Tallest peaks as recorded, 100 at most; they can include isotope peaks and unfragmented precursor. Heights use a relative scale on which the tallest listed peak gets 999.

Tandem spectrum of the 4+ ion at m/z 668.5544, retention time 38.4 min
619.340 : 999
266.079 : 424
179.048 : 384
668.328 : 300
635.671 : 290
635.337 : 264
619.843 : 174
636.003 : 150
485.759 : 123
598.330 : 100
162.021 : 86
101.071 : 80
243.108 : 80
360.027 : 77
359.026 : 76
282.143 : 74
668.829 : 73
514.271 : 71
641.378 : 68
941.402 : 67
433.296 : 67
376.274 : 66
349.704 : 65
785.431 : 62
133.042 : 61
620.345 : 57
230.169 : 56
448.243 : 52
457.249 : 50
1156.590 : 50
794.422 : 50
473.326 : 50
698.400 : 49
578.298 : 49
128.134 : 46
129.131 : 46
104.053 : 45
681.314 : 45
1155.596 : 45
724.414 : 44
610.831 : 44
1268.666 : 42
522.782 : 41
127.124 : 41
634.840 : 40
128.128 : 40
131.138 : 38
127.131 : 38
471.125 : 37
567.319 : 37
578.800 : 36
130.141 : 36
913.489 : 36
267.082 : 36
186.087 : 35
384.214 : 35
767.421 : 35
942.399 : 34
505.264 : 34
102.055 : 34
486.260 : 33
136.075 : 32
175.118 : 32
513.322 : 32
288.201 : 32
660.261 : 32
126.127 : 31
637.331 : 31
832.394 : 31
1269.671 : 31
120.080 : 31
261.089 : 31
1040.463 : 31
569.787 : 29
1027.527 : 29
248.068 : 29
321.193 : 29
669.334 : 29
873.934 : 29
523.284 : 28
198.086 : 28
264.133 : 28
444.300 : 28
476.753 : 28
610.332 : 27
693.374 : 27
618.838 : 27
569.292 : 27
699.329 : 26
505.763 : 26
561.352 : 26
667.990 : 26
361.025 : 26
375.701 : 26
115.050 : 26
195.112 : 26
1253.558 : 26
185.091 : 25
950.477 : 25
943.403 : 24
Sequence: (+229.16)-TLS(+79.97)QGSQGGQLPPSPSNTMEVSC(+57.02)
Probability: 99%
Mods: a TMT 6/10/11-plex tag on the N-terminus, phosphorylation on S3 and carbamidomethylation on C23; Theoretical neutral mass: 2670.1869 Da; Precursor mass error: +0.6 ppm; Explained intensity: 32%; Protein match: Protein NDRG2 (ndrg2, Q5PR98); Species: Danio rerio; Observed mass: 2670.188 Da
Fragment ions:
- 266.079: y2
- 179.048: y1
- 101.071: Imm-Q
- 243.108: internal QGG
- 282.143: internal PPS
- 641.378: b4-H3PO4
- 785.431: b6-H3PO4
- 133.042: Imm-C(cam)
- 230.169: tag ion
- 1156.590: b10-H3PO4 isotope
- 698.400: b5-H3PO4
- 128.134: tag reporter
- 129.131: tag reporter
- 104.053: Imm-M
- 1155.596: b10-H3PO4
- 1268.666: b11-H3PO4
- 127.124: tag reporter
- 128.128: tag reporter
- 131.138: tag reporter
- 127.131: tag reporter
- 130.141: tag reporter
- 913.489: b7-H3PO4
- 267.082: y2 isotope
- 102.055: Imm-E
- 513.322: b3-H3PO4
- 660.261: internal PSNTME
- 126.127: tag reporter
- 1269.671: b11-H3PO4 isotope
- 1027.527: b9-H3PO4
- 248.068: y2-H2O
- 264.133: internal PPS-H2O
- 444.300: b2
- 1253.558: b10

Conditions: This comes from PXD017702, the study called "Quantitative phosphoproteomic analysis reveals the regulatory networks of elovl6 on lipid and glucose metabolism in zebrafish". Material from Danio rerio was analysed. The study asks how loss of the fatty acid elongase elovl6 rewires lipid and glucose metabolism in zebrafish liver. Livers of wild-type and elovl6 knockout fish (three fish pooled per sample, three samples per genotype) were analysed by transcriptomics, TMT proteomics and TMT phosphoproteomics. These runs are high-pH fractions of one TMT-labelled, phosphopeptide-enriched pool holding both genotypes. Experimental condition: material: liver; extract: IMAC phosphopeptide enrichment; tmt mix: wild type and elovl6 knockout livers. The proteins underwent trypsin digestion. Spectra were recorded on Q Exactive Plus using HCD fragmentation.